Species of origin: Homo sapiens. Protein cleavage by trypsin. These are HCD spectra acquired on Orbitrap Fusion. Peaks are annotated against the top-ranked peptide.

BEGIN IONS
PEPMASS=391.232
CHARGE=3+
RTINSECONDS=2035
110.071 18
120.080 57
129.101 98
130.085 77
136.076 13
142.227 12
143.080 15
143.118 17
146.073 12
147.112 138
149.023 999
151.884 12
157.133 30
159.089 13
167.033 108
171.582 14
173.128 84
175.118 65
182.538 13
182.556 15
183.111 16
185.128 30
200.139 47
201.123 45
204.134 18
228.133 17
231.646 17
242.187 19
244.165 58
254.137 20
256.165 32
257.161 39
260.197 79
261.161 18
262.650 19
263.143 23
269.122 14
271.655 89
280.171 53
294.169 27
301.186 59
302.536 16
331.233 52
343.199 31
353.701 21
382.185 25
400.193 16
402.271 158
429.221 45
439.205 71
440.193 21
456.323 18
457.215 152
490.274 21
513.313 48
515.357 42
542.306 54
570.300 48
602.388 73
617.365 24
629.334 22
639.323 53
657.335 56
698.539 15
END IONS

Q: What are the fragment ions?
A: 147.112 is y1+ +K, 260.197 is y2+ +L, 331.233 is y3+ +A, 402.271 is y4+ +A, 515.357 is y5+ +L, 602.388 is y6+ +S, 400.193 is b3+ +ERN, 457.215 is b4+ +G, 570.300 is b5+ +L, 657.335 is b6+ +S, 129.101 is y1-H2O+, 130.085 is y1-NH3+, 242.187 is y2-H2O+, 513.313 is y10-NH3++, 269.122 is b2-NH3+, 382.185 is b3-H2O+, 439.205 is b4-H2O+, 440.193 is b4-NH3+, 639.323 is b6-H2O+, 429.221 is a4+, 542.306 is a5+, 629.334 is a6+, 256.165 is internal LAA, 343.199 is internal SLAA

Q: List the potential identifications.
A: ERNGLSLAALK (prob. 0.99)

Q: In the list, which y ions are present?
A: y1, y2, y3, y4, y5 and y6.

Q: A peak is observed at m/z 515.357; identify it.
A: m/z 515.357 is identified as y5+, representing the last 5 residues (LAALK), charge 1+.